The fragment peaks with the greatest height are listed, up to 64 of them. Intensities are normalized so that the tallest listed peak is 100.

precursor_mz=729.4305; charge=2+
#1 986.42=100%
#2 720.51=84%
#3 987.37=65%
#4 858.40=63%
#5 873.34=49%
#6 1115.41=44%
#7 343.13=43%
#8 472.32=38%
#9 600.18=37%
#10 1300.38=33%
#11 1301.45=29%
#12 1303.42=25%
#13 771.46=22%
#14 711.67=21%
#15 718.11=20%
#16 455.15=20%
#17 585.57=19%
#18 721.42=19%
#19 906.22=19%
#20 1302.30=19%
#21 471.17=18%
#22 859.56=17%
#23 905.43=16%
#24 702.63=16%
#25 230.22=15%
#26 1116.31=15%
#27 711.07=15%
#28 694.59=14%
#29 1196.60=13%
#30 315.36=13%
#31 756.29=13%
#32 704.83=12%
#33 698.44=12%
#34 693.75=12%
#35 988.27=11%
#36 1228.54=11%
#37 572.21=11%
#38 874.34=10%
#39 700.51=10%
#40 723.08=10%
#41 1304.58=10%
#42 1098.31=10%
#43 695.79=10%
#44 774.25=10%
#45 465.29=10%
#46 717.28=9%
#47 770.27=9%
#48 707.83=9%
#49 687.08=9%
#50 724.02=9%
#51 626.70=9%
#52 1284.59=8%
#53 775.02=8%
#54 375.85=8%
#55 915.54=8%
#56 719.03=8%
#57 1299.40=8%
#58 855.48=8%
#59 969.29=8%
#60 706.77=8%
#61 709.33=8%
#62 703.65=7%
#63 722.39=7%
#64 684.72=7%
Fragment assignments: 472.32 [y4] | 771.46 [y7] | 858.40 [y8] | 987.37 [y9] | 1115.41 [y10] | 343.13 [b1] | 471.17 [b2] | 600.18 [b3] | 774.25 [b5] | 873.34 [b6] | 986.42 [b7] | 1196.60 [b9] | 455.15 [y4-NH3] | 756.29 [b5-H2O] | 855.48 [b6-H2O] | 572.21 [a3] | 720.51 [prec-H2O 2+] | 859.56 [y8 isotope] | 874.34 [b6 isotope] | 988.27 [y9 isotope] | 1116.31 [y10 isotope]
Plausible peptides:
* (+229.16)-LQESSVIPLSR	confident, 99%
Modifications: a TMT 6/10/11-plex tag on the N-terminus; Molecular formula: C61[13C]4H113N16[15N]O20; Calculated mass: 1456.8452 Da; Precursor error: +0.8 ppm; Intensity explained: 56%; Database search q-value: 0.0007; Precursor neutral mass: 1456.846 Da

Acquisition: The study covers Homo sapiens and Mus musculus. The sample: material: hippocampus; tmt channels: Ubqln2 knockout and wild type littermates mixed; method: TMT10-plex SPS-MS3, Orbitrap Fusion; fraction: 7. Cleaved with trypsin. Fragmentation was carried out by CID. Expect fragment mass errors of up to 0.5 m/z.